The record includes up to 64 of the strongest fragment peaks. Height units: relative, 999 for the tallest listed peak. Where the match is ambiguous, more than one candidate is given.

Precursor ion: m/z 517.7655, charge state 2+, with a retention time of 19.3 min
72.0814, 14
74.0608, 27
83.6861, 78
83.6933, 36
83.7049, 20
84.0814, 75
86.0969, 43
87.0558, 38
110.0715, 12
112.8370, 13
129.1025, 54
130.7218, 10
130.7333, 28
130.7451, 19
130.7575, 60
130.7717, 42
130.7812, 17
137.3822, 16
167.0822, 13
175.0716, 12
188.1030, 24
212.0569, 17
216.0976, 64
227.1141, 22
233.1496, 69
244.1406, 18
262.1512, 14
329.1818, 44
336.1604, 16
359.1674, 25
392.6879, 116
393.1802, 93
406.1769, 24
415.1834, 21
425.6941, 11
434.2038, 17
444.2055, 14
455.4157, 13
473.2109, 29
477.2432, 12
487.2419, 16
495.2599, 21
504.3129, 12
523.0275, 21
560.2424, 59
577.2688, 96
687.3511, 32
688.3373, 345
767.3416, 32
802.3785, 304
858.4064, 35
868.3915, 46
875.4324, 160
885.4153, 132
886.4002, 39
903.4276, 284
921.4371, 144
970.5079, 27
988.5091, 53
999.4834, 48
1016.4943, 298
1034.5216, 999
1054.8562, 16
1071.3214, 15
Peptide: SRDNSKNTL (prob. 85%); or SRNDSKNTL (prob. 10%)
Elemental formula: C40H71N15O17
Calculated mass: 1033.5152 Da
Observed mass: 1033.516 Da
Residues whose order the peaks leave open: S1-R2
Marked peaks (first sequence): 74.0608 -> imm. T; 84.0814 -> imm. K-NH3; 86.0969 -> imm. L/I; 87.0558 -> imm. N; 227.1141 -> b2-NH3; 233.1496 -> y2; 244.1406 -> b2; 329.1818 -> y3-H2O; 336.1604 -> b6-NH3++; 359.1674 -> b3; 392.6879 -> b7-H2O++; 393.1802 -> b7-NH3++; 473.2109 -> b4; 560.2424 -> b5; 688.3373 -> b6; 802.3785 -> b7; 875.4324 -> a8; 885.4153 -> b8-H2O; 886.4002 -> b8-NH3; 903.4276 -> b8; 1034.5216 -> prec

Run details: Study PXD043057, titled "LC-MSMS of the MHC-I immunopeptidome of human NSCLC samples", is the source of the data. The sample was obtained from Homo sapiens. Conditions of this sample: material: lung tumor tissue; clinical group: non-small cell lung carcinoma; extract: MHC class I immunoprecipitation (W6/32), eluted peptides. Digestion protocol: none (no protease). Spectrometer: orbitrap.